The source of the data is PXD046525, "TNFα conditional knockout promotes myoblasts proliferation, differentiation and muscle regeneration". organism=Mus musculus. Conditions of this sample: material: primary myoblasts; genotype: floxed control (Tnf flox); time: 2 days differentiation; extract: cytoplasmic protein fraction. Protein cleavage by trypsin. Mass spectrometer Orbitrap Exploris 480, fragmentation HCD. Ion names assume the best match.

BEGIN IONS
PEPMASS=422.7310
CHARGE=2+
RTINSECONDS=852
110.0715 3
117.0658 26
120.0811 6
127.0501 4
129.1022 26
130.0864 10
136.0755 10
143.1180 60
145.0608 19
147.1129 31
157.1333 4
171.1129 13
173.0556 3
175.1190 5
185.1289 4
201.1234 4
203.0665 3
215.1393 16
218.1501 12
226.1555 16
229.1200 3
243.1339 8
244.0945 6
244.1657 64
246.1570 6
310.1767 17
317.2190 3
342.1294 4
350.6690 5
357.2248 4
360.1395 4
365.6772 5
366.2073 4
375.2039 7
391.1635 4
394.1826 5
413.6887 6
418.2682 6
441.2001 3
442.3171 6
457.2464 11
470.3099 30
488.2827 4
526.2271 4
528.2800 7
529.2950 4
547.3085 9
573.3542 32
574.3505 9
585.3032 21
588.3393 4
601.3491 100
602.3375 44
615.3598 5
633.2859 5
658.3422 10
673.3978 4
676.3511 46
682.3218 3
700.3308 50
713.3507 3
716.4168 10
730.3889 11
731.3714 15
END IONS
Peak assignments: [(175.1190, "y1"), (215.1393, "a2"), (243.1339, "b2"), (246.1570, "y2"), (375.2039, "y3"), (488.2827, "y4"), (585.3032, "y5-17"), (602.3375, "y5"), (713.3507, "y6-18"), (731.3714, "y6")]
Rank 1: LENLEAR
Probability: 90%
Could also be: none close
Modified residues: none
Calculated monoisotopic mass: 843.4450 Da
Intensity explained: 15%
Bonds covered: 6 of 6
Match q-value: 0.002
Protein: Predicted gene, 55359 (Gm55359, A0A2I3BQS8)
Residues: 45-51
Neutral mass: 843.447 Da